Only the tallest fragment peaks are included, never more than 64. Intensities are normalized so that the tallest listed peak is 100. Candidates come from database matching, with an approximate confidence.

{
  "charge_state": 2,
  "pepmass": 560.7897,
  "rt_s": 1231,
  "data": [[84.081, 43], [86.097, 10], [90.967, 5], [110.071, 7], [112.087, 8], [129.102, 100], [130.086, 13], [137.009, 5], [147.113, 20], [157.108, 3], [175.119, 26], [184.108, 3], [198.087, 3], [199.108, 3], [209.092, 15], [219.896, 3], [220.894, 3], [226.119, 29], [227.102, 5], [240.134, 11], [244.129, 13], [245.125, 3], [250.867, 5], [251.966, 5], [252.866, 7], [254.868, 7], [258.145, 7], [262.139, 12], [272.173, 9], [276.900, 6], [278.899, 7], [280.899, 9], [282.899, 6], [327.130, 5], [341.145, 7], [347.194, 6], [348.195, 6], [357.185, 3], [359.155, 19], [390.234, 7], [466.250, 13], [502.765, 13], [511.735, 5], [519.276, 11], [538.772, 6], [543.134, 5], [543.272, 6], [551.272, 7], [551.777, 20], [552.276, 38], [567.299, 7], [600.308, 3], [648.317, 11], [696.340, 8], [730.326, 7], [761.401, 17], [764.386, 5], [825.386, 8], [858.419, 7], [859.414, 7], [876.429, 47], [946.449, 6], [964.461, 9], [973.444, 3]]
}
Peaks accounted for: 175.12 y1+ +R, 764.39 y8+, 964.46 y10+ +AE, 357.19 b3+ +RAE, 600.31 b6+ +ATA, 859.41 b9+ +AST, 946.45 b10+ +S, 157.11 y1-H2O+, 245.13 y2-NH3+, 551.78 p-H2O++, 552.28 p-NH3++, 112.09 Imm-R-NH3
What it could be: {"RAEATAASTSR": "99%"}
Modifications: none
Precursor mass error: +1.4 ppm
Share of listed intensity explained: 18%
Backbone bonds with an ion: 5 of 10
Measured neutral mass: 1119.565 Da
Another precursor seems to contribute: DKDLEEKDK [z=2] - 147.11 y1+, 244.13 b2+, 262.14 y2+, 359.16 b3+, 390.23 y3+, 519.28 y4+, 648.32 y5+, 761.40 y6+, 858.42 b7+, 876.43 y7+, 973.44 b8+

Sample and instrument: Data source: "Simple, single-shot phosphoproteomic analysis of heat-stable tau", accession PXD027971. Species listed for the study: Macaca mulatta and Rattus norvegicus. Sample details: material: dorsolateral prefrontal cortex; time: 25.3 years of age; age group: aged; extract: heat-stable fraction, total lysate (unenriched). The protease used was trypsin. The experiment used Q Exactive as its mass spectrometer.